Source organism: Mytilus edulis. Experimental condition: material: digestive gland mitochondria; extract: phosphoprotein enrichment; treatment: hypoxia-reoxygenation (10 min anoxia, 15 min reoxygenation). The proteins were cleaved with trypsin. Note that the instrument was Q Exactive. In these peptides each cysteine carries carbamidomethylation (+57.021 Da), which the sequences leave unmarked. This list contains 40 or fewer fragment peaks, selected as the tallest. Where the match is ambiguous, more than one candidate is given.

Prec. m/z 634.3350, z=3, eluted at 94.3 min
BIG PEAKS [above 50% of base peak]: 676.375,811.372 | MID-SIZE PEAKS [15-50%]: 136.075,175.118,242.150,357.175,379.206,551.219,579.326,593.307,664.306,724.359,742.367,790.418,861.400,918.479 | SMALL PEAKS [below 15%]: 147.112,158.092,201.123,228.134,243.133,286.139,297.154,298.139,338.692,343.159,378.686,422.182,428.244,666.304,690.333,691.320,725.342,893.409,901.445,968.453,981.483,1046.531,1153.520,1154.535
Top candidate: LQGQDSLLQQNPSLGFR, probability 99%
Chemical formula: C82H133N25O27 | Calculated mass: 1899.9803 Da | Precursor mass error: +1.5 ppm | Cleavages seen: 9 of 16 | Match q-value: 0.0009 | Organism: Mytilus edulis | Measured neutral mass: 1899.983 Da
Ion assignments: y6 (676.38), y7 (790.42), y1 (175.12), y8 (918.48), b2 (242.15), y5 (579.33), b7 (742.37), y3 (379.21), b7-H2O (724.36), y1-NH3 (158.09), internal SL (201.12), y9 (1046.53), b7-NH3 (725.34), y8-NH3 (901.45), y6²⁺ (338.69)